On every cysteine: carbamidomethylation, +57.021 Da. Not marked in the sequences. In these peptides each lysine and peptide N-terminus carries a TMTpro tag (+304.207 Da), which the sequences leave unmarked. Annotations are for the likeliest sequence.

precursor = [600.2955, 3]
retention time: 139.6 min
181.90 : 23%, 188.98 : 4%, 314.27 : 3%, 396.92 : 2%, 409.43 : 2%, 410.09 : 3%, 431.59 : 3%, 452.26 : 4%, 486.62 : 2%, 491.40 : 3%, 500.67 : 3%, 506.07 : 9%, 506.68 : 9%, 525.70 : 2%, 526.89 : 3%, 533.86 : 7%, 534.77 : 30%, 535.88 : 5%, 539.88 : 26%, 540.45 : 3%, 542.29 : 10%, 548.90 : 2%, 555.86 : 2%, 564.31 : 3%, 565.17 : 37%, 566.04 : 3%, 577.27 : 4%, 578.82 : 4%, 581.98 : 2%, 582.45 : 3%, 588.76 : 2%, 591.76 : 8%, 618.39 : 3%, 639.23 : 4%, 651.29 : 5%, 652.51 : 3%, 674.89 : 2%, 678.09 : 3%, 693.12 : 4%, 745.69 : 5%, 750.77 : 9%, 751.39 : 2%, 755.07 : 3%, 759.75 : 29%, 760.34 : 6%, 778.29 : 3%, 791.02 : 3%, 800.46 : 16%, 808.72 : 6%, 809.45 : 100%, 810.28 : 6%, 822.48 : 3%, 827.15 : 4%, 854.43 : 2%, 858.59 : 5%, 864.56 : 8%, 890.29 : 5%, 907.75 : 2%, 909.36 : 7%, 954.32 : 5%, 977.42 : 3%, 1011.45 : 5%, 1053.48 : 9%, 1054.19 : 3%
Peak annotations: y1 = 181.90 | b1 = 452.26 | b2 = 565.17 | b2 iso1 = 566.04 | b10-H2O++ = 750.77 | b10++ = 759.75 | b11-H2O++ = 800.46 | b11++ = 809.45 | b4 = 822.48 | y7 = 890.29 | b5 = 909.36 | y8 = 977.42
Top hit: FIPCSPFSDYVY
Match confidence: 85%
Other contenders: none
Formula: C80[13C]7H120N14[15N]2O23S
Precursor error: +2.1 ppm
Share of listed intensity explained: 48%
Bond coverage: 6 of 11
From protein: Dihydropyrimidinase-related protein 3 (Dpysl3, Q62188)
Location: 468-479
Taxon: Mus musculus
Termini: one end was not made by the enzyme

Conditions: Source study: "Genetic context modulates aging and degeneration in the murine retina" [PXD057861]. The sample was obtained from Mus musculus. Sample conditions: material: retina; mixed conditions: nine mouse strains at 4, 12 and 18 months, both sexes, plus pooled carrier channel. Digestion of the proteins employed trypsin. The instrument was Orbitrap Eclipse, and the fragmentation method was CID. Fragment tolerance: 0.5 m/z.